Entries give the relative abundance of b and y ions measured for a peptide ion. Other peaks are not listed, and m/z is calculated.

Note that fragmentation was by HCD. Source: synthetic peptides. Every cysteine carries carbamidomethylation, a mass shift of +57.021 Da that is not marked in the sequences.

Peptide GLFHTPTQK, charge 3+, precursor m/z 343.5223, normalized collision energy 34
<peaks>
{"mz": 147.113, "i": 1000} <y1>
{"mz": 171.113, "i": 375} <b2>
{"mz": 228.124, "i": 42} <b4 2+>
{"mz": 237.140, "i": 62} <y4 2+>
{"mz": 275.171, "i": 250} <y2>
{"mz": 318.181, "i": 42} <b3>
{"mz": 356.193, "i": 354} <y6 2+>
{"mz": 376.219, "i": 271} <y3>
{"mz": 429.727, "i": 104} <y7 2+>
{"mz": 473.272, "i": 646} <y4>
{"mz": 574.320, "i": 521} <y5>
{"mz": 711.378, "i": 62} <y6>
</peaks>

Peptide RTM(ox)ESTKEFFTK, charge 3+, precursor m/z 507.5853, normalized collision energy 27
<peaks>
{"mz": 147.113, "i": 750} <y1>
{"mz": 248.160, "i": 530} <y2>
{"mz": 267.621, "i": 110} <b4 2+>
{"mz": 311.137, "i": 100} <b5 2+>
{"mz": 395.229, "i": 140} <y3>
{"mz": 400.221, "i": 220} <y6 2+>
{"mz": 405.191, "i": 190} <b3>
{"mz": 450.745, "i": 180} <y7 2+>
{"mz": 490.229, "i": 450} <b8 2+>
{"mz": 494.261, "i": 700} <y8 2+>
{"mz": 534.234, "i": 540} <b4>
{"mz": 542.297, "i": 430} <y4>
{"mz": 563.763, "i": 520} <b9 2+>
{"mz": 621.266, "i": 310} <b5>
{"mz": 637.298, "i": 470} <b10 2+>
{"mz": 671.340, "i": 1000} <y5>
{"mz": 687.822, "i": 420} <b11 2+>
{"mz": 722.314, "i": 790} <b6>
{"mz": 799.435, "i": 360} <y6>
{"mz": 900.483, "i": 300} <y7>
</peaks>

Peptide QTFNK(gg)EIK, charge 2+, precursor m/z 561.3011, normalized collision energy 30
<peaks>
{"mz": 147.113, "i": 1000} <y1>
{"mz": 230.114, "i": 220} <b2>
{"mz": 260.197, "i": 670} <y2>
{"mz": 373.214, "i": 30} <y5 2+>
{"mz": 389.239, "i": 280} <y3>
{"mz": 446.748, "i": 220} <y6 2+>
{"mz": 488.248, "i": 30} <b7 2+>
{"mz": 491.225, "i": 50} <b4>
{"mz": 497.272, "i": 70} <y7 2+>
{"mz": 631.377, "i": 430} <y4>
{"mz": 745.420, "i": 630} <y5>
{"mz": 862.405, "i": 30} <b6>
{"mz": 892.489, "i": 820} <y6>
{"mz": 975.489, "i": 90} <b7>
{"mz": 993.536, "i": 240} <y7>
</peaks>

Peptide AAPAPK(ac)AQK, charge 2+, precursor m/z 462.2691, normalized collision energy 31
<peaks>
{"mz": 143.081, "i": 100} <b2>
{"mz": 147.113, "i": 80} <y1>
{"mz": 240.134, "i": 70} <b3>
{"mz": 275.171, "i": 10} <y2>
{"mz": 307.187, "i": 260} <y5 2+>
{"mz": 311.171, "i": 20} <b4>
{"mz": 342.706, "i": 40} <y6 2+>
{"mz": 346.208, "i": 50} <y3>
{"mz": 391.232, "i": 850} <y7 2+>
{"mz": 426.751, "i": 30} <y8 2+>
{"mz": 516.314, "i": 30} <y4>
{"mz": 613.367, "i": 1000} <y5>
{"mz": 684.404, "i": 190} <y6>
{"mz": 781.457, "i": 260} <y7>
</peaks>

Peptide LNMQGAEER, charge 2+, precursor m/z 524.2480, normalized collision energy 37
<peaks>
{"mz": 175.119, "i": 630} <y1>
{"mz": 228.134, "i": 620} <b2>
{"mz": 304.162, "i": 390} <y2>
{"mz": 359.175, "i": 80} <b3>
{"mz": 504.241, "i": 70} <y4>
{"mz": 561.263, "i": 1000} <y5>
{"mz": 689.321, "i": 470} <y6>
{"mz": 820.362, "i": 770} <y7>
{"mz": 934.405, "i": 330} <y8>
</peaks>

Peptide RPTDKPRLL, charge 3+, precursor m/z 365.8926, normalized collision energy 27
<peaks>
{"mz": 132.102, "i": 20} <y1>
{"mz": 249.674, "i": 160} <y4 2+>
{"mz": 254.161, "i": 170} <b2>
{"mz": 299.669, "i": 10} <b5 2+>
{"mz": 313.721, "i": 50} <y5 2+>
{"mz": 355.209, "i": 100} <b3>
{"mz": 401.287, "i": 50} <y3>
{"mz": 426.246, "i": 30} <b7 2+>
{"mz": 470.236, "i": 480} <b4>
{"mz": 482.788, "i": 30} <b8 2+>
{"mz": 498.340, "i": 1000} <y4>
{"mz": 598.331, "i": 70} <b5>
{"mz": 626.435, "i": 30} <y5>
{"mz": 741.462, "i": 10} <y6>
</peaks>

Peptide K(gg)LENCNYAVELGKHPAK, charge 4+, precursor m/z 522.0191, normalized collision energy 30
<peaks>
{"mz": 147.113, "i": 180} <y1>
{"mz": 218.150, "i": 60} <y2>
{"mz": 226.634, "i": 20} <y4 2+>
{"mz": 300.161, "i": 180} <b4 2+>
{"mz": 315.203, "i": 520} <y3>
{"mz": 319.193, "i": 40} <y6 2+>
{"mz": 326.863, "i": 40} <y9 3+>
{"mz": 350.542, "i": 20} <y10 3+>
{"mz": 356.229, "i": 310} <b2>
{"mz": 375.735, "i": 200} <y7 2+>
{"mz": 380.176, "i": 70} <b5 2+>
{"mz": 404.896, "i": 60} <y11 3+>
{"mz": 437.198, "i": 50} <b6 2+>
{"mz": 440.256, "i": 370} <y8 2+>
{"mz": 452.262, "i": 220} <y4>
{"mz": 485.272, "i": 320} <b3>
{"mz": 489.790, "i": 940} <y9 2+>
{"mz": 518.729, "i": 100} <b7 2+>
{"mz": 525.309, "i": 1000} <y10 2+>
{"mz": 534.268, "i": 20} <y14 3+>
{"mz": 580.357, "i": 50} <y5>
{"mz": 599.315, "i": 290} <b4>
{"mz": 606.840, "i": 670} <y11 2+>
{"mz": 637.378, "i": 490} <y6>
{"mz": 663.862, "i": 240} <y12 2+>
{"mz": 743.877, "i": 70} <y13 2+>
{"mz": 750.462, "i": 400} <y7>
{"mz": 759.345, "i": 180} <b5>
{"mz": 800.899, "i": 40} <y14 2+>
{"mz": 873.388, "i": 190} <b6>
{"mz": 879.505, "i": 310} <y8>
{"mz": 978.573, "i": 90} <y9>
{"mz": 1049.610, "i": 50} <y10>
</peaks>

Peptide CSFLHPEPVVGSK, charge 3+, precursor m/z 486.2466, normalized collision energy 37
<peaks>
{"mz": 147.113, "i": 240} <y1>
{"mz": 234.145, "i": 230} <y2>
{"mz": 248.070, "i": 140} <b2>
{"mz": 291.166, "i": 410} <y3>
{"mz": 293.682, "i": 80} <y6 2+>
{"mz": 323.144, "i": 10} <b5 2+>
{"mz": 390.235, "i": 580} <y4>
{"mz": 395.138, "i": 250} <b3>
{"mz": 406.729, "i": 70} <y8 2+>
{"mz": 436.192, "i": 30} <b7 2+>
{"mz": 475.259, "i": 190} <y9 2+>
{"mz": 484.718, "i": 60} <b8 2+>
{"mz": 489.303, "i": 100} <y5>
{"mz": 508.222, "i": 40} <b4>
{"mz": 531.801, "i": 20} <y10 2+>
{"mz": 586.356, "i": 1000} <y6>
{"mz": 605.335, "i": 20} <y11 2+>
{"mz": 645.281, "i": 100} <b5>
{"mz": 648.851, "i": 30} <y12 2+>
{"mz": 715.398, "i": 90} <y7>
{"mz": 812.451, "i": 680} <y8>
{"mz": 871.377, "i": 40} <b7>
{"mz": 949.510, "i": 40} <y9>
{"mz": 1067.498, "i": 40} <b9>
</peaks>

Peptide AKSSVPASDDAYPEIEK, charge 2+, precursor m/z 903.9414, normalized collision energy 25
<peaks>
{"mz": 200.139, "i": 94} <b2>
{"mz": 276.155, "i": 62} <y2>
{"mz": 374.203, "i": 62} <b4>
{"mz": 473.272, "i": 469} <b5>
{"mz": 615.335, "i": 188} <y5>
{"mz": 667.809, "i": 62} <y12 2+>
{"mz": 843.421, "i": 31} <b9>
{"mz": 964.462, "i": 31} <y8>
{"mz": 1166.521, "i": 31} <y10>
{"mz": 1192.548, "i": 62} <b12>
{"mz": 1334.611, "i": 1000} <y12>
{"mz": 1607.744, "i": 94} <y15>
</peaks>

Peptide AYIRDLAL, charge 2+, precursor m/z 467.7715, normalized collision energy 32
<peaks>
{"mz": 132.102, "i": 730} <y1>
{"mz": 203.139, "i": 250} <y2>
{"mz": 235.108, "i": 160} <b2>
{"mz": 310.164, "i": 40} <b5 2+>
{"mz": 402.224, "i": 130} <b7 2+>
{"mz": 504.293, "i": 50} <b4>
{"mz": 587.351, "i": 300} <y5>
{"mz": 619.320, "i": 580} <b5>
{"mz": 700.435, "i": 1000} <y6>
{"mz": 732.404, "i": 810} <b6>
{"mz": 803.441, "i": 920} <b7>
{"mz": 863.499, "i": 140} <y7>
</peaks>

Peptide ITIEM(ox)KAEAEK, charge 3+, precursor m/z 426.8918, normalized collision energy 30
<peaks>
{"mz": 147.113, "i": 310} <y1>
{"mz": 215.139, "i": 1000} <b2>
{"mz": 338.187, "i": 20} <y6 2+>
{"mz": 411.705, "i": 170} <y7 2+>
{"mz": 457.266, "i": 90} <b4>
{"mz": 476.226, "i": 550} <y8 2+>
{"mz": 532.768, "i": 550} <y9 2+>
{"mz": 583.292, "i": 790} <y10 2+>
{"mz": 675.367, "i": 560} <y6>
{"mz": 822.403, "i": 500} <y7>
{"mz": 951.445, "i": 830} <y8>
</peaks>

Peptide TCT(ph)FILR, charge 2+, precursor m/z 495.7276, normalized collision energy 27
<peaks>
{"mz": 175.119, "i": 390} <y1>
{"mz": 262.086, "i": 970} <b2>
{"mz": 274.681, "i": 200} <y4 2+>
{"mz": 288.203, "i": 610} <y2>
{"mz": 401.287, "i": 730} <y3>
{"mz": 443.100, "i": 150} <b3>
{"mz": 445.204, "i": 690} <y6 2+>
{"mz": 548.355, "i": 1000} <y4>
{"mz": 590.168, "i": 60} <b4>
{"mz": 703.252, "i": 60} <b5>
{"mz": 729.370, "i": 340} <y5>
{"mz": 816.336, "i": 20} <b6>
{"mz": 889.400, "i": 150} <y6>
</peaks>

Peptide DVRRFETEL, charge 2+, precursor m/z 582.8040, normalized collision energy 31
<peaks>
{"mz": 132.102, "i": 30} <y1>
{"mz": 215.103, "i": 10} <b2>
{"mz": 362.192, "i": 20} <y3>
{"mz": 402.212, "i": 50} <b6 2+>
{"mz": 452.735, "i": 20} <b7 2+>
{"mz": 475.756, "i": 30} <y7 2+>
{"mz": 517.257, "i": 100} <b8 2+>
{"mz": 525.291, "i": 1000} <y8 2+>
{"mz": 794.404, "i": 20} <y6>
</peaks>